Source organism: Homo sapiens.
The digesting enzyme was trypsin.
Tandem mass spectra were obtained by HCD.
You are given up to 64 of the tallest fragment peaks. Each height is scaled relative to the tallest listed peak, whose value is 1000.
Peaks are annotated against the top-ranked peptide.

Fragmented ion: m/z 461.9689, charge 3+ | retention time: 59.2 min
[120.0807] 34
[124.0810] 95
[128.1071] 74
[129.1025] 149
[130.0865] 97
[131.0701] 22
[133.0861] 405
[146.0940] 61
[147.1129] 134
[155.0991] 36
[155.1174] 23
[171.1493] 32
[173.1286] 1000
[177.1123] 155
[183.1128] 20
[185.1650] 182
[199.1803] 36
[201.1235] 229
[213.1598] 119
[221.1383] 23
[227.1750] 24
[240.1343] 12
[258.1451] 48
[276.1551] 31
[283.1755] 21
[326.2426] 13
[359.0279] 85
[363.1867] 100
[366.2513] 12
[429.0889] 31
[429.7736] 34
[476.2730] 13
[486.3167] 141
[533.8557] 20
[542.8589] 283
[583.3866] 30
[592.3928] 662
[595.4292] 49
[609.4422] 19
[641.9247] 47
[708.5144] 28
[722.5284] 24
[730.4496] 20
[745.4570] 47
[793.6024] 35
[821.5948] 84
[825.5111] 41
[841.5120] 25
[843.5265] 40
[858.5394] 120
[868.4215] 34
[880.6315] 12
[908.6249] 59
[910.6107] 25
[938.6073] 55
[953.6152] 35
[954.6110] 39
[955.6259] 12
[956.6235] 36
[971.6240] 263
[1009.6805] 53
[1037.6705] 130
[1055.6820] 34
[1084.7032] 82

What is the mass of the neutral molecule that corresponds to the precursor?
First m/z − 1.00728, then × 3: 1382.885 Da.

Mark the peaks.
147.11 y1, 276.16 y2, 363.19 y3, 476.27 y4, 745.46 y6, 858.54 y7, 429.77 y7 2+, 971.62 y8, 486.32 y8 2+, 1084.70 y9, 542.86 y9 2+, 592.39 y10 2+, 641.92 y11 2+, 201.12 b2, 908.62 b8, 129.10 y1-H2O, 130.09 y1-NH3, 258.15 y2-H2O, 841.51 y7-NH3, 953.62 y8-H2O, 533.86 y9-H2O 2+, 583.39 y10-H2O 2+, 183.11 b2-H2O, 173.13 a2, 880.63 a8, 185.17 VL-CO internal, 199.18 LL-CO internal, 213.16 VL internal, 227.18 LL internal, 326.24 VLL internal, 954.61 y8-H2O 13C

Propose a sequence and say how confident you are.
  TVVLLLRILSEK	almost certain, 99%